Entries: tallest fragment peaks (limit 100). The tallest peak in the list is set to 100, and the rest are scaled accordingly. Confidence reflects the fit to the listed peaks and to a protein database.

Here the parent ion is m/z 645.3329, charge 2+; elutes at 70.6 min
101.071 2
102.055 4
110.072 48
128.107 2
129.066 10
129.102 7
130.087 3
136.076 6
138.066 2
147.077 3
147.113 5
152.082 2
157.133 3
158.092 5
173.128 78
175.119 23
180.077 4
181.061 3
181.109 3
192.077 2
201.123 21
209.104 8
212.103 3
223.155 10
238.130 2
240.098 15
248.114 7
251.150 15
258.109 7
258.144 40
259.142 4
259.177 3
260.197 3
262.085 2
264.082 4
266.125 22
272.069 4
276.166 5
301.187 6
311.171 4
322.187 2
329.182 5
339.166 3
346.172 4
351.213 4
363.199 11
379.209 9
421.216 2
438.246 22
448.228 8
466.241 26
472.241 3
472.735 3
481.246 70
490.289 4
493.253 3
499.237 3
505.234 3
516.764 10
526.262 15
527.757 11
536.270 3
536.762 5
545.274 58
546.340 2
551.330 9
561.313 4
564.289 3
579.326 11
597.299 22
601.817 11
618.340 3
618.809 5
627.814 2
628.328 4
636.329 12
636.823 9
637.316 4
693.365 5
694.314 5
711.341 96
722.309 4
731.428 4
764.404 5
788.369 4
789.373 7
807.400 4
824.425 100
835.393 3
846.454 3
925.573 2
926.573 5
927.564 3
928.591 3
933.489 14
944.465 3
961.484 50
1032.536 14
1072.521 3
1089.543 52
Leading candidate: EQVSDLQTELK
Confidence in the match: 90%
Not ruled out: none
Precursor mass error: +0.1 ppm
Explained intensity: 9%
Measured neutral mass: 1288.651 Da
Fragment assignments: 101.071 [immonium Q]; 102.055 [a1]; 129.102 [y1-H2O]; 130.087 [y1-NH3]; 147.113 [y1]; 240.098 [b2-H2O]; 258.109 [b2]; 260.197 [y2]; 329.182 [a3]; 339.166 [b3-H2O]; 490.289 [y4]; 618.340 [y5]; 636.329 [parent-H2O^2]; 636.823 [parent-NH3^2]; 731.428 [y6]; 846.454 [y7]; 933.489 [y8]

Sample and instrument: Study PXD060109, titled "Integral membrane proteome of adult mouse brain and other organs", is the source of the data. Sampled organism(s): Mus musculus. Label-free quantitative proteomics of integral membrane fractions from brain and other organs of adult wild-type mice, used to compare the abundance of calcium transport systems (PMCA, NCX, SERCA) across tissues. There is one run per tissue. The enzyme used for digestion was trypsin.